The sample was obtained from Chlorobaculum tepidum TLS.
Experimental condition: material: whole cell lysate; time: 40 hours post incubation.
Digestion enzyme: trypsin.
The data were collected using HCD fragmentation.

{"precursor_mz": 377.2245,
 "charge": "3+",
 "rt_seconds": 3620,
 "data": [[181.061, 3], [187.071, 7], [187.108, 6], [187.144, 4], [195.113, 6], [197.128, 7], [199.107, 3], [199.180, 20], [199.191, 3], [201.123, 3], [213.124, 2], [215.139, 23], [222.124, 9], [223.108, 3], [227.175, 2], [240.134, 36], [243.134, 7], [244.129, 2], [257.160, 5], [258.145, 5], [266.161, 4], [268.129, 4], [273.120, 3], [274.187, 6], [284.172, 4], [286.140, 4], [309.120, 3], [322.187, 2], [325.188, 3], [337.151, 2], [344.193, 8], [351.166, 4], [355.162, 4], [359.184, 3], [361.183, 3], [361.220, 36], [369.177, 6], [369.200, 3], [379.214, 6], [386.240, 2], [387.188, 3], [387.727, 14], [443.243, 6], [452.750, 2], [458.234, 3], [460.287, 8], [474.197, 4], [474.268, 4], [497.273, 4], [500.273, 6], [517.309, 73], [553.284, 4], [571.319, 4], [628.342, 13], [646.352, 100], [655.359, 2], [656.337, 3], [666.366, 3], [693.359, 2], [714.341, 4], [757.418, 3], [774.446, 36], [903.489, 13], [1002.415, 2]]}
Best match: ILEKEGVSVR
Estimated confidence: 0.99
Other candidates: none
Molecular formula: C49H88N14O16 | Explained intensity: 78% | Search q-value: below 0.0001 | Protein match: Transketolase, C-terminal subunit (CT0804, Q8KE86) | Protein positions: 224-233 | Order not fixed by the main ion series: V9-R10
Labelled peaks: 274.187 is y2, 361.220 is y3, 460.287 is y4, 517.309 is y5, 646.352 is y6, 774.446 is y7, 387.727 is y7 2+, 903.489 is y8, 227.175 is b2, 257.160 is y2-NH3, 344.193 is y3-NH3, 628.342 is y6-H2O, 757.418 is y7-NH3, 379.214 is y7-NH3 2+, 443.243 is y8-H2O 2+, 199.180 is a2, 187.071 is int. EG, 187.108 is int. VS, 215.139 is int. LE-CO, 240.134 is int. EK-H2O, 243.134 is int. LE, 244.129 is int. GVS, 258.145 is int. EK, 268.129 is int. EGV-H2O, 286.140 is int. EGV, 369.177 is int. EKE-H2O, 387.188 is int. EKE, 500.273 is int. LEKE